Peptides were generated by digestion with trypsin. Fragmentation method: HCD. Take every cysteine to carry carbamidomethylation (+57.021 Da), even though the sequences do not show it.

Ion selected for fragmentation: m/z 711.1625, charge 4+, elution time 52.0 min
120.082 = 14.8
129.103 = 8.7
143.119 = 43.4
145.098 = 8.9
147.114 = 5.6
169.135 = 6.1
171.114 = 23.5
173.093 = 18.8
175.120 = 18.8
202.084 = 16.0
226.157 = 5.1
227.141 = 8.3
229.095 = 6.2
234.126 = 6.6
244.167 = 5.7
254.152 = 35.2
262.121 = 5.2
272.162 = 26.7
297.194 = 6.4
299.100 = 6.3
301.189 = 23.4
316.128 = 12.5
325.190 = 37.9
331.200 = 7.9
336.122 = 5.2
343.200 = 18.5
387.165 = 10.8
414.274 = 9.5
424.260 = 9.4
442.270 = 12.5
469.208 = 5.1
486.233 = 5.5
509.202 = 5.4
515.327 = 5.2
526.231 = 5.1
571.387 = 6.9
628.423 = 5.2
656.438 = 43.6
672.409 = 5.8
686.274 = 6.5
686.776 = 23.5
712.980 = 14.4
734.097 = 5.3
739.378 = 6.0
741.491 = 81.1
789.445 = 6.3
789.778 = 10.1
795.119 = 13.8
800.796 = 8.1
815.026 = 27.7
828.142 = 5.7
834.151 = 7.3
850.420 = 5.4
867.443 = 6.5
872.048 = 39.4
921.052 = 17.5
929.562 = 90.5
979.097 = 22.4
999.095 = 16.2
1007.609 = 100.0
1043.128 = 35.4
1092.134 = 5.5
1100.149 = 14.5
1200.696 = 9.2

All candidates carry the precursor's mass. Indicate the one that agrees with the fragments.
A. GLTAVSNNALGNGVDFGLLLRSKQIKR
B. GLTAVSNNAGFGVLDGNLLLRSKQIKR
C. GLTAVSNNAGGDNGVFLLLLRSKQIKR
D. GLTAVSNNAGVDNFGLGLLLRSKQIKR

D, sequence GLTAVSNNAGVDNFGLGLLLRSKQIKR. Ion types: b and y; matched: 12 for A, 12 for B, 12 for C and 18 for D.

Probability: 99%
Fragment ions:
120.082: imm(F)
143.119: a2
145.098: int(TA-CO)
171.114: b2
173.093: int(TA)
175.120: y1
202.084: int(SN)
229.095: int(NN)
234.126: int(NF-CO)
244.167: a3
254.152: b3-H2O
262.121: int(NF)
272.162: b3
316.128: int(SNN)
325.190: b4-H2O
343.200: b4
387.165: int(SNNA)
414.274: a5
424.260: b5-H2O
442.270: b5
571.387: y9^2
656.438: y11^2
712.980: y12^2
739.378: b8-H2O
741.491: y13^2
800.796: y22^3
815.026: y14^2
867.443: b10-H2O
872.048: y15^2
921.052: y16-NH3^2
929.562: y16^2
979.097: y17^2
999.095: y18-NH3^2
1007.609: y18^2
1043.128: y19^2
1100.149: y20^2
1200.696: y22^2